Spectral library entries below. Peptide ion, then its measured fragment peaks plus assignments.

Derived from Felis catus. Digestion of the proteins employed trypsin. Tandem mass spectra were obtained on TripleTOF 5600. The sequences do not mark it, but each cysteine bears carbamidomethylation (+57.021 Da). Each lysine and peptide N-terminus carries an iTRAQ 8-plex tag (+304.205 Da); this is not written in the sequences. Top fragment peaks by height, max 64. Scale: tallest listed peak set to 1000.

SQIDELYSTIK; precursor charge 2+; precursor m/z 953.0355
- 748.399 <1000>
- 451.321 <981> y1
- 451.304 <958>
- 520.300 <717> b2
- 877.457 <700> b5
- 748.426 <688> b4
- 1153.610 <664> b7
- 205.193 <581>
- 990.529 <542> b6
- 221.195 <519>
- 203.182 <515>
- 915.553 <512> y5
- 1606.881 <506>
- 223.201 <498>
- 633.380 <422> b3
- 752.468 <382>
- 990.555 <382>
- 877.432 <369>
- 1157.638 <369>
- 1323.691 <359> b9-H2O
- 305.209 <348>
- 1323.645 <333>
- 877.483 <327>
- 147.111 <306>
- 392.233 <306>
- 1302.708 <302>
- 1157.681 <295> y7
- 1272.643 <291>
- 1153.585 <285>
- 1436.709 <278>
- 1250.730 <269>
- 1250.766 <264>
- 1385.778 <264> y9
- 564.405 <253> y2
- 990.502 <253>
- 1272.676 <253> y8
- 136.076 <243> immonium Y
- 139.086 <243>
- 605.384 <235> a3
- 1454.778 <235> b10
- 633.363 <232>
- 149.121 <232>
- 752.493 <232> y4
- 201.185 <222>
- 1240.612 <212> b8
- 849.442 <211>
- 944.030 <211> p-H2O++
- 1125.597 <211>
- 1222.644 <211> b8-H2O
- 203.193 <200>
- 362.226 <200>
- 219.197 <190>
- 374.234 <190>
- 420.241 <183>
- 141.092 <179>
- 1454.730 <179>
- 991.577 <177>
- 1436.800 <172>
- 633.406 <169>
- 665.445 <161> y3
- 392.257 <161>
- 1454.820 <158>
- 159.103 <148>
- 1240.675 <148>
Reliability: 99%

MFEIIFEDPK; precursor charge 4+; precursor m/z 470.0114
- 451.314 <1000> y1
- 712.359 <680> b3
- 475.314 <458>
- 362.225 <390>
- 436.246 <369> b1
- 548.372 <366> y2
- 588.395 <286>
- 434.255 <279>
- 249.120 <237>
- 277.119 <237>
- 143.104 <233>
- 447.315 <224>
- 203.180 <219>
- 555.323 <219> a2
- 436.269 <205>
- 362.242 <202>
- 145.103 <201>
- 153.111 <201>
- 215.135 <201>
- 233.163 <201>
- 305.205 <201>
- 356.151 <192>
- 548.339 <192>
- 583.319 <188> b2
- 201.181 <182>
- 227.102 <182>
- 712.329 <182>
- 223.201 <172>
- 205.193 <164>
- 249.132 <164>
- 221.196 <146>
- 684.357 <146> a3
- 141.091 <146>
- 147.110 <146>
- 274.687 <146> y2++
- 451.336 <146>
- 199.178 <133>
- 227.179 <128>
- 392.152 <128>
- 408.249 <128>
- 825.442 <128> b4
- 825.471 <128>
- 636.270 <119>
- 560.392 <115>
- 667.318 <114>
- 103.059 <110>
- 169.140 <110>
- 211.146 <109>
- 219.191 <109>
- 547.315 <96>
- 711.362 <91>
- 418.287 <91>
- 583.291 <91>
- 938.525 <91> b5
- 552.278 <78>
- 797.420 <78>
- 943.549 <78>
- 505.232 <74>
- 553.270 <73>
- 707.302 <73>
- 324.234 <73>
- 441.228 <73>
- 570.279 <73>
- 579.375 <73>
Reliability: 99%

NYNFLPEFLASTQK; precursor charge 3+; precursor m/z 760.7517
- 956.509 <1000> b5
- 696.356 <890> b3
- 843.426 <561> b4
- 654.423 <538>
- 227.108 <395>
- 843.448 <395>
- 843.399 <381>
- 1182.616 <378> b7
- 767.510 <376>
- 374.172 <322> internal PEF
- 419.246 <322>
- 451.319 <307> y1
- 227.095 <297>
- 767.451 <295> y4
- 1077.571 <283>
- 956.472 <279>
- 1596.811 <276>
- 815.436 <255> a4
- 1553.788 <241>
- 956.546 <226>
- 219.194 <224>
- 838.473 <223>
- 582.339 <223>
- 767.537 <223>
- 939.540 <223>
- 579.374 <209> y2
- 1349.692 <195>
- 939.600 <193>
- 928.526 <185>
- 175.120 <181>
- 199.102 <181>
- 296.194 <181>
- 842.427 <172>
- 1374.700 <171>
- 696.392 <167>
- 654.444 <154>
- 143.118 <153>
- 169.135 <153>
- 197.125 <153>
- 419.261 <153> b1
- 1010.614 <153>
- 346.186 <151>
- 1301.679 <143> a8
- 696.330 <141>
- 582.303 <140>
- 141.095 <139>
- 517.777 <139>
- 203.184 <131>
- 957.532 <129>
- 1329.702 <126> b8
- 110.070 <125>
- 145.102 <125>
- 171.075 <125>
- 367.237 <125>
- 654.398 <125>
- 201.180 <116>
- 820.467 <115> y5-H2O
- 181.060 <112>
- 233.167 <112>
- 305.229 <112>
- 422.222 <112>
- 1182.557 <112>
- 136.074 <105> immonium Y
- 261.159 <102>
Reliability: 99%